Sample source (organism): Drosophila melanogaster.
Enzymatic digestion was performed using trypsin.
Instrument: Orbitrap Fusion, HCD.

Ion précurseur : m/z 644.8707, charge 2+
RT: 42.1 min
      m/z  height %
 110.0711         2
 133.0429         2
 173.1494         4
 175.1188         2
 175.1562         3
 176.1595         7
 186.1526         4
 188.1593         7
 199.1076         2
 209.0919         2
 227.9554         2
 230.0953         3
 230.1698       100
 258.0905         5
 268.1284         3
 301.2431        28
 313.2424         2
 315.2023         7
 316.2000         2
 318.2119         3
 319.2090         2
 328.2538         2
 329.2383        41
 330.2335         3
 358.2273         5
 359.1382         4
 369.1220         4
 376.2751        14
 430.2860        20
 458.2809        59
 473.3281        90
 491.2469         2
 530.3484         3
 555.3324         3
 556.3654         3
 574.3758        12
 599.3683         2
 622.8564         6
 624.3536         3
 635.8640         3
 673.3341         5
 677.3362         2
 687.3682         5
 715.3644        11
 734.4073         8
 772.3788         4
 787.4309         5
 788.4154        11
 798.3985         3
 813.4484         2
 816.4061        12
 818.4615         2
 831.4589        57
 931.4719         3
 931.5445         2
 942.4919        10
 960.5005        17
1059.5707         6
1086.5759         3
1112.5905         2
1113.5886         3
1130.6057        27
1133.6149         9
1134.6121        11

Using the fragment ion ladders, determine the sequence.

The precursor at m/z 644.8707 with charge 2+ has a neutral mass of 1287.727 Da.

With water plus a proton (19.018) as the starting point, the y ladder from the C-terminus reads:
y1 376.2751: +357.2573 = K(+229.16)
y2 473.3281: +97.0530 = P
y3 574.3758: +101.0477 = T
y4 734.4073: +160.0315 = C(+57.02)
y5 831.4589: +97.0516 = P
y6 960.5005: +129.0416 = E
Delta mass, final y ion to intact peptide (MH+): 328.23 = V with the terminal +229.16

b ladder as read from the N-terminus, with a proton (1.007) as the base:
b1 329.2383: +328.2310 = V with the terminal +229.16
b2 458.2809: +129.0426 = E
b3 555.3324: +97.0515 = P
b4 715.3644: +160.0320 = C(+57.02)
b5 816.4061: +101.0417 = T
Final b -> MH+ less water: 454.32 = a gap consistent with K(+229.16) + P

So the match is [TMT6plex]-VEPC[Carbamidomethyl]TPK[TMT6plex], and its mass works out to 1287.726 Da.

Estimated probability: 99%
Labelled peaks: 133.0429 = imm. C(cam) | 199.1076 = internal-TP | 230.0953 = internal-PC[Carbamidomethyl]-CO | 230.1698 = intact tag | 258.0905 = internal-PC[Carbamidomethyl] | 301.2431 = a1 | 329.2383 = b1 | 359.1382 = internal-PC[Carbamidomethyl]T | 376.2751 = y1 | 430.2860 = a2 | 458.2809 = b2 | 473.3281 = y2 | 555.3324 = b3 | 556.3654 = y3-H2O | 574.3758 = y3 | 635.8640 = p-H2O^2 | 687.3682 = a4 | 715.3644 = b4 | 734.4073 = y4 | 788.4154 = a5 | 798.3985 = b5-H2O | 813.4484 = y5-H2O | 816.4061 = b5 | 831.4589 = y5 | 942.4919 = y6-H2O | 960.5005 = y6